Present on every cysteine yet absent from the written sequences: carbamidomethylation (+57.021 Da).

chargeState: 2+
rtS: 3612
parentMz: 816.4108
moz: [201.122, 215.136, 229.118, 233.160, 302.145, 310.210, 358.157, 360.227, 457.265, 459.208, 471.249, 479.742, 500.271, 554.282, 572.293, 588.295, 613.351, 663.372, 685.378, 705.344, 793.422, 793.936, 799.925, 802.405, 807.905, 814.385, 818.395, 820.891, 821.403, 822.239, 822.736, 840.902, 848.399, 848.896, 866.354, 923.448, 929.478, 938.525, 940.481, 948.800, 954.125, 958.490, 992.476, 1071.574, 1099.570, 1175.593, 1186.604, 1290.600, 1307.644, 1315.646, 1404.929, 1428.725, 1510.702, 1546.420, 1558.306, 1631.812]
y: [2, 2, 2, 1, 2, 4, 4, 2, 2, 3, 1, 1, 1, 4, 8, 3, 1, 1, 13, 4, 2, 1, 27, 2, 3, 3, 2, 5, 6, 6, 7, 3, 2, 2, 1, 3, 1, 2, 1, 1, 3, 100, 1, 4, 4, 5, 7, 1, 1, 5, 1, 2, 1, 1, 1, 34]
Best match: DILDPGSSMVNIGASR (confidence 0.90)
Theoretical neutral mass: 1630.7985 Da | Error: +5.3 ppm | Protein match: Short-chain dehydrogenase/reductase SDR (CPM_1332, A0A1N5VFH4) | Species: Cuniculiplasma divulgatum
Peak labels: 1175.593 -> y12, 588.295 -> y12 2+, 1290.600 -> y13, 229.118 -> b2, 554.282 -> b5, 201.122 -> a2, 1631.812 -> precursor

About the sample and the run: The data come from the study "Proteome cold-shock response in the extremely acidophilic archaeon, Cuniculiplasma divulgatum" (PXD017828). The biological source of the sample is Cuniculiplasma divulgatum. Recorded for this sample: strain: S5 (JCM 30642T); material: cells; medium: modified DSMZ medium 88. Proteolysis was carried out with trypsin.